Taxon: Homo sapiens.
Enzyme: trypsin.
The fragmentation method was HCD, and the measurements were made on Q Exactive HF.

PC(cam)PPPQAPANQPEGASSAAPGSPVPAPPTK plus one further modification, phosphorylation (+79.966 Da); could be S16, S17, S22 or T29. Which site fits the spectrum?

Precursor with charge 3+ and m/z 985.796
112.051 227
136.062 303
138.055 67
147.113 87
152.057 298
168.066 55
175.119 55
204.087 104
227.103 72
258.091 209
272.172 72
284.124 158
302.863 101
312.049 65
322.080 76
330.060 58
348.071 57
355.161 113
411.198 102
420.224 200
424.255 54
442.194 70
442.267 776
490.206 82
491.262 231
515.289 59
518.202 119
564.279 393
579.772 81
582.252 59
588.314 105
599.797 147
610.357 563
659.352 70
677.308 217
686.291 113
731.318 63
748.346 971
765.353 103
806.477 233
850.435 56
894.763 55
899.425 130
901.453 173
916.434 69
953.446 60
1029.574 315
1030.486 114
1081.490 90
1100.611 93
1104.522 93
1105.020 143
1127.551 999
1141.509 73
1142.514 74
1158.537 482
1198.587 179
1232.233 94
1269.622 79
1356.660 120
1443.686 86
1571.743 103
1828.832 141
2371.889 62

The assignment to S22 agrees with y11(2+) at 564.279, y11 at 1127.551 and y12 at 1198.587, while the assignment to S17 does not. Placement on S22 fits y11(2+) at 564.279, y11 at 1127.551 and y12 at 1198.587; placement on S16 does not. The ion evidence from y4 at 442.267, y6 at 610.357 and y8 at 806.477 matches a modified S22 and not a modification on T29. Site: S22. Peptide: PC(cam)PPPQAPANQPEGASSAAPGS(ph)PVPAPPTK.

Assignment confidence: 99%
Annotation:
y1: 147.113
y4: 442.267
y6: 610.357
y8: 806.477
y11: 1127.551
y11(2+): 564.279
y12: 1198.587
y12(2+): 599.797
y13: 1269.622
y14: 1356.660
y15: 1443.686
y17: 1571.743
y19(2+): 899.425
y23(2+): 1104.522
y29(3+): 953.446
b2: 258.091
b6: 677.308
b7: 748.346
b9: 916.434
b10: 1030.486
b11: 1158.537
b19: 1828.832
y4-18: 424.255
y11-98: 1029.574
y11-98(2+): 515.289
y12-98: 1100.611
y19-98(2+): 850.435
b7-17: 731.318
b11-17: 1141.509
int(PE): 227.103
int(PEG): 284.124
int(PGS(ph)): 322.080
int(QPE): 355.161
int(PANQ): 411.198
int(PPPQ): 420.224
int(PEGAS): 442.194
int(PPPQA): 491.262
int(PGS(ph)PV): 518.202
int(PPPQAP): 588.314
y23(2+) 13C: 1105.020
b11-17 13C: 1142.514